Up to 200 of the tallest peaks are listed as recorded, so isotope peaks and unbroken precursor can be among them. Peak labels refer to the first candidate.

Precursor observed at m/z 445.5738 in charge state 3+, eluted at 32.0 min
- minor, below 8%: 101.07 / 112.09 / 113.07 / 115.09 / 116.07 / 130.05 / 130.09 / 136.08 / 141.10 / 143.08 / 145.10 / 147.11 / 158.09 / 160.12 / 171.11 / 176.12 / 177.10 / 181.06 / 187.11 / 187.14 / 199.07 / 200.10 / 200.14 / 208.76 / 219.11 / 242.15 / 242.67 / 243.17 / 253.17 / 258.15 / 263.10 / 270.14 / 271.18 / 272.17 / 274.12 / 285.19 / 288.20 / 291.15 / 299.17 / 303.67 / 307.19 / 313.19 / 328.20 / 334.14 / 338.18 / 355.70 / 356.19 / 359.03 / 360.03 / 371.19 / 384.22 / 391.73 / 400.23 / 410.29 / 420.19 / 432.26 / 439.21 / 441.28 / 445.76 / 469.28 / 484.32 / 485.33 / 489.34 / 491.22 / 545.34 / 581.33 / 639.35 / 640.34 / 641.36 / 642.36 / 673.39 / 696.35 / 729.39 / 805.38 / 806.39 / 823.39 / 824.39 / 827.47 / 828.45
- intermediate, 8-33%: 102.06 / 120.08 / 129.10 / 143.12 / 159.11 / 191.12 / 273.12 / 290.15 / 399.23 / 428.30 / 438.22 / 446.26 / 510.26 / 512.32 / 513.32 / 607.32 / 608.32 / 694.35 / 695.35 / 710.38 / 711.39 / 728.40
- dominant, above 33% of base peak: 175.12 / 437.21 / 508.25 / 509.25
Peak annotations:
175.12  y1
290.15  y2
437.21  y3
219.11  y3²⁺
508.25  y4
607.32  y5
694.35  y6
823.39  y7
200.14  b2
271.18  b3
399.23  b5
512.32  b6
641.36  b7
728.40  b8
827.47  b9
158.09  y1-NH3
273.12  y2-NH3
420.19  y3-NH3
805.38  y7-H2O
253.17  b3-H2O
191.12  b5-H2O²⁺
710.38  b8-H2O
355.70  b8-H2O²⁺
484.32  a6
115.09  int AA-CO
143.08  int AA
143.12  int GI-CO
159.11  int SV-CO
171.11  int GI
187.11  int SV
200.10  int AAG
242.15  int AGI
258.15  int SVA
263.10  int FD
313.19  int AAGI
328.20  int KAAG
334.14  int AFD
371.19  int AGIE
102.06  Imm-E
112.09  Imm-R-NH3
120.08  Imm-F
160.12  int SV-CO isotope
176.12  y1 isotope
274.12  y2-NH3 isotope
291.15  y2 isotope
400.23  b5 isotope
438.22  y3 isotope
439.21  y3 2nd isotope
485.33  a6 isotope
509.25  y4 isotope
510.26  y4 2nd isotope
513.32  b6 isotope
608.32  y5 isotope
695.35  y6 isotope
696.35  y6 2nd isotope
Putative peptide: AKAAGIESVAFDR, probability 0.98
Mods: none
Chemical formula: C58H95N17O19
Intensity explained: 75%
Bonds covered: 10 of 12
Observed mass: 1333.700 Da
Residues whose order the peaks leave open: A1-K2, A4-G5

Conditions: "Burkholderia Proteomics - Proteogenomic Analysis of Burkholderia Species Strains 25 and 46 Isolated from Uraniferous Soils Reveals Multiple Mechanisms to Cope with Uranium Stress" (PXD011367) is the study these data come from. Sample source (organism): Burkholderia sp. H5.7(2011). Cell pellets lysed in SDS buffer with freeze-thaw and bead beating; SDS-PAGE lanes cut into four sections, in-gel trypsin digestion; nanoLC C18 60 min gradient, Q Exactive HF data-dependent MS/MS; three technical replicates. Proteolysis: trypsin.